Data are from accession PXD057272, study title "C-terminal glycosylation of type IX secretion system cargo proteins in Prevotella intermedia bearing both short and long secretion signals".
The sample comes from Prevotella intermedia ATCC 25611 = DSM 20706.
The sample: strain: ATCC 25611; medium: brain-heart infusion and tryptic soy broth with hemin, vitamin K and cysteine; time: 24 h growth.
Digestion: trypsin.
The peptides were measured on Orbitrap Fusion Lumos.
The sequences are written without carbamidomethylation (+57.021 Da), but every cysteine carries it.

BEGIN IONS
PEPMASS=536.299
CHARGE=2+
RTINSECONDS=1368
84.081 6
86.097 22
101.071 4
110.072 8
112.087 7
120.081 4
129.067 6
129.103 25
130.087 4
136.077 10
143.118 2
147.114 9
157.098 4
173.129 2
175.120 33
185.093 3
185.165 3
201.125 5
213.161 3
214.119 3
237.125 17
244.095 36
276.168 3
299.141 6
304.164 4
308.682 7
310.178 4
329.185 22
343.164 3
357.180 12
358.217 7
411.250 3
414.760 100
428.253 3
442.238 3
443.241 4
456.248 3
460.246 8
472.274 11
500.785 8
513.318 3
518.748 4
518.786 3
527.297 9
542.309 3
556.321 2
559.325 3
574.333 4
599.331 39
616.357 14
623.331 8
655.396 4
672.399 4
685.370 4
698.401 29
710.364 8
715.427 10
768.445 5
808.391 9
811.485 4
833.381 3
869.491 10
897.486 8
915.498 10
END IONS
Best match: AGDIVGVRER [very high]
PTMs: none | Molecular formula: C44H78N16O15 | Monoisotopic mass: 1070.5833 Da | Share of listed intensity explained: 73% | Organism: Prevotella intermedia | Order not fixed by the main ion series: G6-R8
Peak annotations: 175.120 -> y1 | 304.164 -> y2 | 616.357 -> y5 | 308.682 -> y5²⁺ | 715.427 -> y6 | 358.217 -> y6²⁺ | 414.760 -> y7²⁺ | 472.274 -> y8²⁺ | 500.785 -> y9²⁺ | 129.067 -> b2 | 244.095 -> b3 | 357.180 -> b4 | 456.248 -> b5 | 768.445 -> b8 | 897.486 -> b9 | 443.241 -> y3-NH3 | 542.309 -> y4-NH3 | 599.331 -> y5-NH3 | 698.401 -> y6-NH3 | 811.485 -> y7-NH3 | 101.071 -> a2 | 329.185 -> a4 | 428.253 -> a5 | 869.491 -> a9 | 527.297 -> precursor-H2O²⁺ | 129.103 -> internal VG-CO | 157.098 -> internal VG | 185.165 -> internal IV-CO | 213.161 -> internal IV | 86.097 -> L/I immonium | 112.087 -> R-NH3 immonium